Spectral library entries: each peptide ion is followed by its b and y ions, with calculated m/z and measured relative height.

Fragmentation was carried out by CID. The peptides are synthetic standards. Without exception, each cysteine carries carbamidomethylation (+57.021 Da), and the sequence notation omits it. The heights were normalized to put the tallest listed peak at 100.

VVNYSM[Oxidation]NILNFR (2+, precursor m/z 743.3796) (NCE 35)
313.187	14	b3
322.187	34	y2
436.230	69	y3
476.250	10	b4
549.314	70	y4
563.282	5	b5
587.290	13	y9++
644.311	100	y10++
662.398	14	y5
693.845	27	y11++
710.318	49	b6
776.441	28	y6
824.361	9	b7
923.477	18	y7
937.445	40	b8
1010.509	67	y8
1050.529	31	b9
1164.572	27	b10
1173.572	24	y9
1287.615	20	y10
1311.640	14	b11

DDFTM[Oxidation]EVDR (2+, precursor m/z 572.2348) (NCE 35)
175.119	7	y1
231.061	9	b2
259.632	1	y4++
290.146	32	y2
333.150	1	y5++
378.130	15	b3
383.674	5	y6++
389.214	19	y3
457.208	100	y7++
479.177	20	b4
514.721	6	y8++
518.257	34	y4
626.213	10	b5
665.292	48	y5
755.255	10	b6
766.340	72	y6
854.324	24	b7
913.408	23	y7
969.351	9	b8
1028.435	1	y8

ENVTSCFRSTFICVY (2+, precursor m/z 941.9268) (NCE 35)
281.150	1	y2
343.161	2	b3
441.180	38	y3
444.209	2	b4
523.260	1	y8++
531.241	3	b5
554.264	10	y4
591.764	2	b10++
665.298	12	b11++
691.272	5	b6
701.333	8	y5
720.326	4	y11++
721.840	8	b12++
770.850	8	y12++
801.856	35	b13++
802.380	17	y6
820.384	11	y13++
838.340	6	b7
851.390	100	b14++
877.405	15	y14++
889.412	14	y7
994.441	15	b8
1045.514	16	y8
1081.473	5	b9
1182.521	13	b10
1192.582	11	y9
1329.589	29	b11
1352.613	8	y10
1439.645	6	y11
1442.673	92	b12
1540.692	7	y12
1602.704	4	b13
1639.761	2	y13
1701.772	1	b14